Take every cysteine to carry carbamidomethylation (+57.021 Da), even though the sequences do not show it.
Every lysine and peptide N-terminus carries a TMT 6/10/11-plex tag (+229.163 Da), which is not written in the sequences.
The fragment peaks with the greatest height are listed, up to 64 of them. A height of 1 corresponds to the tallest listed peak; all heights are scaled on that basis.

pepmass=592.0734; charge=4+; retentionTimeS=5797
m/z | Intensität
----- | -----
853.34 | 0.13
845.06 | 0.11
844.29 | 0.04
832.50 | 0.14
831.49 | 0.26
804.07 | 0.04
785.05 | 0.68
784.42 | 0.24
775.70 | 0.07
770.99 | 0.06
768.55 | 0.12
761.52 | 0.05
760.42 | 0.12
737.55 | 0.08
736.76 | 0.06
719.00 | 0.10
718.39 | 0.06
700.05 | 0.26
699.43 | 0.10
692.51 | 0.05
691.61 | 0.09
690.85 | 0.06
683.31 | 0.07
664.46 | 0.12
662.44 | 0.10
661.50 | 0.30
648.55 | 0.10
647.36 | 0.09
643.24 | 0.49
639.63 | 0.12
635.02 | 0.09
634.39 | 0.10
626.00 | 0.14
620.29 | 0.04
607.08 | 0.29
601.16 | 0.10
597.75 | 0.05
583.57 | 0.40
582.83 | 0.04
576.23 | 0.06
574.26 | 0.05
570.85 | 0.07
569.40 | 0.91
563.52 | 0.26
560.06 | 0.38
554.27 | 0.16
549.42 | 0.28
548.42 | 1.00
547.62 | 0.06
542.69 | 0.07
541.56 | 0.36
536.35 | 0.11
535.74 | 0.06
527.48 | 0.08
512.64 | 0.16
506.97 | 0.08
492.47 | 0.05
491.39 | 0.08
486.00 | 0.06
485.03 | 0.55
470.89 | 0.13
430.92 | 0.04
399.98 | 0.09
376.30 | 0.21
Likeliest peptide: EGCALAHLTLSANHLGDK (prob. 0.99)
Mods: only the fixed ones | Molecular formula: C96[13C]8H171N27[15N]2O31S | Cleavages seen: 12 of 17 | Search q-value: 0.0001 | Protein's organism: Homo sapiens | Observed mass: 2364.264 Da | Order not shown by the fragments: E1-C3, T9-L10, S11-N13
Peaks accounted for:
376.30 y1
491.39 y2
548.42 y3
661.50 y4
399.98 y5^2+
643.24 y10^2+
699.43 y11^2+
512.64 y12^3+
576.23 b3
647.36 b4
760.42 b5
831.49 b6
485.03 b7^2+
541.56 b8^2+
648.55 b10^2+
784.42 b13^2+
853.34 b14^2+
569.40 b14^3+
639.63 b10-H2O^2+
549.42 y3 isotope
662.44 y4 isotope
761.52 b5 isotope
832.50 b6 isotope

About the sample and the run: Species: Homo sapiens. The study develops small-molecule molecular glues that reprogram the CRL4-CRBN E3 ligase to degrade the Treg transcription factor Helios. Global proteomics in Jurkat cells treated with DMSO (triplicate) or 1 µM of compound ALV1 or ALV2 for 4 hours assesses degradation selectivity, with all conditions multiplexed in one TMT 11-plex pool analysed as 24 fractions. Sample details: run type: fraction series; strain: Jurkat; material: cells; health: T-cell acute lymphoblastic leukemia cell line; time: 4 hours; tmt channels: vehicle (DMSO) x3, ALV1 1 µM, ALV2 1 µM; fraction: 17. Protease for the digest: trypsin. The peptide ions were fragmented by CID; the mass spectrometer was Orbitrap Fusion Lumos. MS2 resolution: low (0.5 m/z tolerance).